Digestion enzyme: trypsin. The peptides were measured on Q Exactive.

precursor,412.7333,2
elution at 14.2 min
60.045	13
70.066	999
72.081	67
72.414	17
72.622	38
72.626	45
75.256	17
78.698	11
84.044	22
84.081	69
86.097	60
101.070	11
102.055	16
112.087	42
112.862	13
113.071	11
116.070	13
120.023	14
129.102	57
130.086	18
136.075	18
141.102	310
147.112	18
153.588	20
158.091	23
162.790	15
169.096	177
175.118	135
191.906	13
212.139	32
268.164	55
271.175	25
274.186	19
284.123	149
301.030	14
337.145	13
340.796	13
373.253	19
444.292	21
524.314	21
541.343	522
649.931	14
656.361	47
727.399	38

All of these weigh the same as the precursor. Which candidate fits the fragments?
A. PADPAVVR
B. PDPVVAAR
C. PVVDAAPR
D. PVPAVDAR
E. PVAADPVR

Which one? A, PADPAVVR. A count of matched b and y ions gives 9 for A, 2 for B, 2 for C, 2 for D and 4 for E.

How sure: 0.99
Fragment matches: 175.118 y1, 274.186 y2, 373.253 y3, 444.292 y4, 541.343 y5, 271.175 y5^2, 727.399 y7, 169.096 b2, 284.123 b3, 158.091 y1-NH3, 524.314 y5-NH3, 141.102 a2, 268.164 internal PAV, 70.066 imm. P, 72.081 imm. V, 112.087 imm. R-NH3